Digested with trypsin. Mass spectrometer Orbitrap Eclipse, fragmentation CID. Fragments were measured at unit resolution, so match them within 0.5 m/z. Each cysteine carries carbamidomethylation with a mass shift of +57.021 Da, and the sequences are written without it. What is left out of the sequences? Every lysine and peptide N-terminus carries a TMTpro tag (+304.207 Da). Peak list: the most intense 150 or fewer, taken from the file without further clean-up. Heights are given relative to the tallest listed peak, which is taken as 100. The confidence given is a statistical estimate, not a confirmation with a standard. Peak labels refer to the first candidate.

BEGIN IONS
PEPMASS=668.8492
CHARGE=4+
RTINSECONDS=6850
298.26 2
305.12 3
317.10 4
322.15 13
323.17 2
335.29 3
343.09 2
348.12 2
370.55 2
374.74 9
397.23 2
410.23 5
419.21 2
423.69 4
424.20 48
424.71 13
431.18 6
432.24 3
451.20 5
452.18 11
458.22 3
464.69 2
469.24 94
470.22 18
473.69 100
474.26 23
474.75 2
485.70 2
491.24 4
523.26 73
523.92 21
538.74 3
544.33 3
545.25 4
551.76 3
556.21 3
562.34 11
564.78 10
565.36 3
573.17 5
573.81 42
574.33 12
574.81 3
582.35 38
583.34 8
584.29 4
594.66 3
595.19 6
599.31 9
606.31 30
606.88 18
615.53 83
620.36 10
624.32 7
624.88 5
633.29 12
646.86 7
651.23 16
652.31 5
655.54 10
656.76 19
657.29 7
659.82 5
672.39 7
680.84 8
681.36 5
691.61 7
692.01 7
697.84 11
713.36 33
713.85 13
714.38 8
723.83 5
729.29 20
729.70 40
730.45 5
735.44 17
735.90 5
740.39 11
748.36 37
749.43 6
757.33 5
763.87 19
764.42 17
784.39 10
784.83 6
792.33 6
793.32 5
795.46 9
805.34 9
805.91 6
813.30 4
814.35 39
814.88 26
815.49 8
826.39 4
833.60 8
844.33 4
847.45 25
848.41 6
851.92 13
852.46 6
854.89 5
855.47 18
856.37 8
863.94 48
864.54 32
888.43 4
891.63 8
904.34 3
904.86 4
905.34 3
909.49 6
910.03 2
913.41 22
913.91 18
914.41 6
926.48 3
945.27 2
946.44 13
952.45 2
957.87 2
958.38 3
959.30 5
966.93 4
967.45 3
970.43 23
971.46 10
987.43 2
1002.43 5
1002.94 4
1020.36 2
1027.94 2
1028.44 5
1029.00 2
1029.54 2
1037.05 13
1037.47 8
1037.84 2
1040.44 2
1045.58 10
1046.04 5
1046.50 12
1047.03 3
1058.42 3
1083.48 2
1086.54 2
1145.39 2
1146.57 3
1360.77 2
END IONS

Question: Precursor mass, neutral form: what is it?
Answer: Take the m/z, subtract 1.00728, multiply what remains by 4, and you get 2671.368 Da.

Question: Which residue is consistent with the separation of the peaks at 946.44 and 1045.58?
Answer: The observed gap, 99.14, agrees with the residue mass of valine (V), 99.07.

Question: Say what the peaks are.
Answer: 322.15: y2 +FR | 469.24: y3 +F | 582.35: y4 +I | 740.39: y6 +AS | 855.47: y7 +D | 970.43: y8 +D | 599.31: y10(2+) +NL | 656.76: y11(2+) +D | 713.36: y12(2+) +I | 763.87: y13(2+) +T | 814.35: y14(2+) +T | 863.94: y15(2+) +V | 913.41: y16(2+) +V | 491.24: b2 +DA | 562.34: b3 +A | 633.29: b4 +A | 748.36: b5 +D | 847.45: b6 +V | 424.20: b6(2+) | 946.44: b7 +V | 1045.58: b8 +V | 523.26: b8(2+) | 1146.57: b9 +T | 573.81: b9(2+) | 1360.77: b11 +TI | 680.84: b11(2+) | 795.46: b13(2+) +DN | 851.92: b14(2+) +L | 1046.50: b18(2+) | 305.12: y2-17 | 451.20: y3-18 | 452.18: y3-17 | 952.45: y8-18 | 805.34: y14-18(2+) | 544.33: b3-18 | 1037.05: b18-18(2+) | 470.22: y3 13C | 583.34: y4 13C | 749.43: b5 13C | 848.41: b6 13C | 856.37: y7 13C | 971.46: y8 13C

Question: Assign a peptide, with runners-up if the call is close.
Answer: DAAADVVVTTIDNLDDASIFFR - 0.99